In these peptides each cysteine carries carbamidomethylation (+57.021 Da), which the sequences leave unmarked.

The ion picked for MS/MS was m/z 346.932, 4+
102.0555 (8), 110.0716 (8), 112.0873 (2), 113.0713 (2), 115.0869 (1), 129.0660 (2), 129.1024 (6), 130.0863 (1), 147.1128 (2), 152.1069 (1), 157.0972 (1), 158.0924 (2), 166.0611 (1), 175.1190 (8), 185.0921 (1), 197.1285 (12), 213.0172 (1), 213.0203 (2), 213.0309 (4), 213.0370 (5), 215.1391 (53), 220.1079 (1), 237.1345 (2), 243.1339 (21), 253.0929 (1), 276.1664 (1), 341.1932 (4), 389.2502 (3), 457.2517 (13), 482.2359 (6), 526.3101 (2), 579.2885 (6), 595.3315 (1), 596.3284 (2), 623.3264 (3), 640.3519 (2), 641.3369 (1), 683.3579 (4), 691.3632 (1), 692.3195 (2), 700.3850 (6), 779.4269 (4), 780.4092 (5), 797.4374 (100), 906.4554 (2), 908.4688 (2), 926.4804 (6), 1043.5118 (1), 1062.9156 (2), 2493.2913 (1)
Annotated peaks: 175.1190 = y1+ +R, 276.1664 = y2+ +T, 389.2502 = y3+ +L, 526.3101 = y4+ +H, 906.4554 = y7+ +DQH, 1043.5118 = y8+ +H, 243.1339 = b2+ +EI, 158.0924 = y1-NH3+, 102.0555 = a1+, 215.1391 = a2+, 110.0716 = imm H, 112.0873 = imm R-NH3
Top hit: EIVHDQHHLTR, 99%
Modifications: none; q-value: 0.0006

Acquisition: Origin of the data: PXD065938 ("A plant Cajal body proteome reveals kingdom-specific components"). The specimen is from Nicotiana benthamiana. The enzyme used for digestion was trypsin. The peak lists were processed by MaxQuant, which moves fragments of known charge to their 1+ m/z.